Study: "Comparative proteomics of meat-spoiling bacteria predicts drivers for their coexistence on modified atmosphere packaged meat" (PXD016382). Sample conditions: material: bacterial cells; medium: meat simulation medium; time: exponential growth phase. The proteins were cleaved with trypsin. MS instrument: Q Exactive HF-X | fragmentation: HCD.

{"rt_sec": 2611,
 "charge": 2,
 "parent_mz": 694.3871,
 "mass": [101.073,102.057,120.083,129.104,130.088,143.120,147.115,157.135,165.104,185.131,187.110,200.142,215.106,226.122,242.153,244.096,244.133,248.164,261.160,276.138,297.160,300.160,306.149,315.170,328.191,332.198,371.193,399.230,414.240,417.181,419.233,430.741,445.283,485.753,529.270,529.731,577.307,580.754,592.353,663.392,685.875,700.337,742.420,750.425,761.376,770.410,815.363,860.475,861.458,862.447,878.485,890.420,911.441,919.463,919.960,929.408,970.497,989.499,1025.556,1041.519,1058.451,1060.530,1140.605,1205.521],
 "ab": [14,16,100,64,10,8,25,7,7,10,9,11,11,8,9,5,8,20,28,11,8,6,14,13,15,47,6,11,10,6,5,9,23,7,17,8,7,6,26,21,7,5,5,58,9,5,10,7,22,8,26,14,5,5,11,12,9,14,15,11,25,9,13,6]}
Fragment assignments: 129.104: y1-H2O | 147.115: y1 | 248.164: y2 | 102.057: imm. E | 989.499: y9 | 1140.605: b10 | 1041.519: b9 | 399.230: b3 | 130.088: y1-NH3 | 430.741: y8++ | 970.497: b8 | 485.753: b8++ | 685.875: prec-NH3++ | 860.475: y8 | 742.420: a6 | 770.410: b6
Candidate sequences:
#1 RLEEELAEAVTK [confident, 99%]
Mods: none
Elemental formula: C59H102N16O22
Monoisotopic mass: 1386.7355 Da
Precursor error: +17.4 ppm
Bond coverage: 7 of 11
Protein: Chromosome partition protein Smc (smc, A0A7Z8CXQ5)
Location: 422-433
Precursor neutral mass: 1386.760 Da
Order taken from the database: R1-E3, E5-L6, A7-E8
Likely interfering peptide: AKDVDGNDNEFQSAFIANK (3+, m/z 695.01): 200.142: b2 | 261.160: y2 | 315.170: b3 | 332.198: y3 | 414.240: b4 | 445.283: y4 | 592.353: y5 | 663.392: y6 | 750.425: y7 | 815.363: b8 | 878.485: y8 | 929.408: b9 | 1025.556: y9 | 1058.451: b10 | 1205.521: b11